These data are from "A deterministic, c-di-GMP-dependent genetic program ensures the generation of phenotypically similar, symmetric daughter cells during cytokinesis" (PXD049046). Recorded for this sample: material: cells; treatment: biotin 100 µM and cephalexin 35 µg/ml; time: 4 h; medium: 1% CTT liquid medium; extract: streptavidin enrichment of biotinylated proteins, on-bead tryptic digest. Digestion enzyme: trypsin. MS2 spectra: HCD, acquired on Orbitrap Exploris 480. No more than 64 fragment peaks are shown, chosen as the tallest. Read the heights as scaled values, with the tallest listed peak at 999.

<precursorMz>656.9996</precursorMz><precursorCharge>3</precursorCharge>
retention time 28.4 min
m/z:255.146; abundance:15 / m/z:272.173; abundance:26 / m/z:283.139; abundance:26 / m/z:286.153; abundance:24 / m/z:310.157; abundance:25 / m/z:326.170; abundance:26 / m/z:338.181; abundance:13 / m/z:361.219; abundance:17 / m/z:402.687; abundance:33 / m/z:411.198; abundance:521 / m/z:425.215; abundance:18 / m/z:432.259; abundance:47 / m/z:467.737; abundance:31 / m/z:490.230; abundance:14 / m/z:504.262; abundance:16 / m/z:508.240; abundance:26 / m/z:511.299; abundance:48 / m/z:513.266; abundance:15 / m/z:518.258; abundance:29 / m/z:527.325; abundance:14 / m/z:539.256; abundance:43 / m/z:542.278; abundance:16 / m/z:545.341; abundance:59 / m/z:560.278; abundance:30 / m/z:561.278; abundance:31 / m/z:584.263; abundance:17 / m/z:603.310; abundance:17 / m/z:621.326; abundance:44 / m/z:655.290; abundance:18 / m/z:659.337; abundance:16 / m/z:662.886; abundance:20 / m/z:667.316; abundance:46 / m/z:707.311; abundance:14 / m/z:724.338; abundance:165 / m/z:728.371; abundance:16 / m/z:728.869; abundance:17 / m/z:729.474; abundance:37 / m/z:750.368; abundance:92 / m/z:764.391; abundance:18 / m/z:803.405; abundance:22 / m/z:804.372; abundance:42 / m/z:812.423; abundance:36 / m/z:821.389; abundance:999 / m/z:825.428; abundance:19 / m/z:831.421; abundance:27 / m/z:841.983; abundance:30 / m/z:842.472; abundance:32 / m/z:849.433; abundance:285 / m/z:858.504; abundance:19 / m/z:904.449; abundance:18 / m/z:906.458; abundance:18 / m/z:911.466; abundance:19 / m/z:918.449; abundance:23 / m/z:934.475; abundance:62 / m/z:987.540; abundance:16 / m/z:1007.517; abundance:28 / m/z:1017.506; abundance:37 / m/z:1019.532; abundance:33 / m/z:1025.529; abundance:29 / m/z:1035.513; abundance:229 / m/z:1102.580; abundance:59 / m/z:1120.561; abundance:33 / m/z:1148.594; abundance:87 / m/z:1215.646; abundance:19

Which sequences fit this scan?
* KTYDIEVWLPGQNSYR - 99%

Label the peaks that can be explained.
338.181 = y_2, 425.215 = y_3, 539.256 = y_4, 667.316 = y_5, 724.338 = y_6, 821.389 = y_7, 411.198 = y_7^2, 934.475 = y_8, 467.737 = y_8^2, 1120.561 = y_9, 508.240 = b_4, 621.326 = b_5, 750.368 = b_6, 849.433 = b_7, 1035.513 = b_8, 518.258 = b_8^2, 1148.594 = b_9, 707.311 = y_6-NH3, 804.372 = y_7-NH3, 402.687 = y_7-NH3^2, 490.230 = b_4-H2O, 603.310 = b_5-H2O, 831.421 = b_7-H2O, 1017.506 = b_8-H2O, 1007.517 = a_8, 283.139 = internal PGQ, 286.153 = internal VW

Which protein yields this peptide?
Serine--tRNA ligase (serS, Q1DAZ4), residues 333 to 348.